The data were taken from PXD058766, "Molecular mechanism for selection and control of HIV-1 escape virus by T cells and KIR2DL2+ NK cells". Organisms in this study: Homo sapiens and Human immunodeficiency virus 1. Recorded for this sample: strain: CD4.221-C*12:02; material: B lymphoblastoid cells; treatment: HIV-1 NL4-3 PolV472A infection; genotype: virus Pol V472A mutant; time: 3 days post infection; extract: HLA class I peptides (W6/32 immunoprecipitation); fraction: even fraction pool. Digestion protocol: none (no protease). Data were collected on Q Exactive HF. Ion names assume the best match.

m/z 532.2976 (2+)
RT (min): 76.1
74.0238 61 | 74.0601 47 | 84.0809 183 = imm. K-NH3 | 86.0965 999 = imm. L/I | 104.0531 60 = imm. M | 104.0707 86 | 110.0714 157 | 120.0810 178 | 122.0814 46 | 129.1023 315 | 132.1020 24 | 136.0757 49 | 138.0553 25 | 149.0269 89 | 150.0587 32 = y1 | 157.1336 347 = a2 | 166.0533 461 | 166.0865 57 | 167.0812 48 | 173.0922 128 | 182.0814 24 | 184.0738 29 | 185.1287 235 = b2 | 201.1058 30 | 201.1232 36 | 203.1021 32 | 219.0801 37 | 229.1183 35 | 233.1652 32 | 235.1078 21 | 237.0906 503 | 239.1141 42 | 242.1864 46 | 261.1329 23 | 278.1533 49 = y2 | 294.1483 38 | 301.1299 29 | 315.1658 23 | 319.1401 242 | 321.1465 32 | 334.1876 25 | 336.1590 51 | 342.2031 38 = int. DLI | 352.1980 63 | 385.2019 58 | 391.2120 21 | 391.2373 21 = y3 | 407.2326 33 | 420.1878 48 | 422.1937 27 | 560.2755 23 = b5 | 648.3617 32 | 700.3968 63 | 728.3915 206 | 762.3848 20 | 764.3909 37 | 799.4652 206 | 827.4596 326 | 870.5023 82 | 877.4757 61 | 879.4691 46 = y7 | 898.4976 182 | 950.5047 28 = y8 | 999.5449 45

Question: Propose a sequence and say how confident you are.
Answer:
1. IAM[Oxidation]DLILKM (0.95)